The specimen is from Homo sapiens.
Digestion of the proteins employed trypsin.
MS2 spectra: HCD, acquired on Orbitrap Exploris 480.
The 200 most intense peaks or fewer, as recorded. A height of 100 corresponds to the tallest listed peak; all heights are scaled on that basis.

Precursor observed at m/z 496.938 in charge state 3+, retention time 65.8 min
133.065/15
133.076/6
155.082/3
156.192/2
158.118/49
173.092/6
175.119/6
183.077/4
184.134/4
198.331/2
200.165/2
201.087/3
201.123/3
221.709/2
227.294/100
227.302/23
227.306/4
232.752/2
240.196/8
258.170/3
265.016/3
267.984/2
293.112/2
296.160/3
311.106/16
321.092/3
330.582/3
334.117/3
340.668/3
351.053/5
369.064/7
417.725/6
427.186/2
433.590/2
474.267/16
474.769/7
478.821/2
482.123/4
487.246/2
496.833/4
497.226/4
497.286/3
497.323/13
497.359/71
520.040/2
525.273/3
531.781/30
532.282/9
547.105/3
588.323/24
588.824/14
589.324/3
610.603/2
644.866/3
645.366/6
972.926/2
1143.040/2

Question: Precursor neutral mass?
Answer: The m/z less the proton mass (1.00728), all multiplied by 3, is 1487.792 Da.

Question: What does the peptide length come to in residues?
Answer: Length: 13 residues.

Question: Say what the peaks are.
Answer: 175.119: y1+, 417.725: y7++, 474.267: y8++, 531.781: y9++, 588.323: y10++, 644.866: y11++, 201.087: b2+, 183.077: b2-H2O+, 296.160: b3-H2O+, 173.092: a2+, 474.769: y8++ 13C, 532.282: y9++ 13C, 588.824: y10++ 13C, 589.324: y10++ 13C2

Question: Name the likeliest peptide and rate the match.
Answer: EAILDIITSRSN(+0.98)R
Probability correct: 90%

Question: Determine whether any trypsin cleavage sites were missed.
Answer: It contains 1, located after R10.